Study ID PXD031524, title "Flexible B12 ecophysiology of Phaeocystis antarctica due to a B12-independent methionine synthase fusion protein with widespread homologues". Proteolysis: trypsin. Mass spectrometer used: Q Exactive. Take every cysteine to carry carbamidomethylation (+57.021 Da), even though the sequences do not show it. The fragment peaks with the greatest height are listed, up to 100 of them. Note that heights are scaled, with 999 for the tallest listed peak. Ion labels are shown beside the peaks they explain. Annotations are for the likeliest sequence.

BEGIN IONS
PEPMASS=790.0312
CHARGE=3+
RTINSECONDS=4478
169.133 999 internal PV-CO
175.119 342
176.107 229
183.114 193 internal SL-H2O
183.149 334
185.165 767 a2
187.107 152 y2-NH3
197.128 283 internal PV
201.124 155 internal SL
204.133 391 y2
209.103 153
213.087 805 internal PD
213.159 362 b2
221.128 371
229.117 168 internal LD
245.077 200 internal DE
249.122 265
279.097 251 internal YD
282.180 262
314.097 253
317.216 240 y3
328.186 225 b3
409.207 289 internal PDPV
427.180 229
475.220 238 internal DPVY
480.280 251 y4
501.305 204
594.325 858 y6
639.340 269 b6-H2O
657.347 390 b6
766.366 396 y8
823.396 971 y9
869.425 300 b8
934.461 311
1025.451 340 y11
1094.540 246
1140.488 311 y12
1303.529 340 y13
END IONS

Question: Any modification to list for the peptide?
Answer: No modifications to list.

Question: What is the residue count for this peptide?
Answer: The peptide is 23 residues long.

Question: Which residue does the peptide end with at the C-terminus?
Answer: Lysine (K)

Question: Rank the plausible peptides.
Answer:
1. VLDESLPDPVYDSDGGDGGYLGK [confident]

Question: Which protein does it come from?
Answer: Uncharacterized protein (PANT1444_LOCUS20483, A0A7S0I4K4), residues 65 to 87.

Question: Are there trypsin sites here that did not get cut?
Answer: Zero.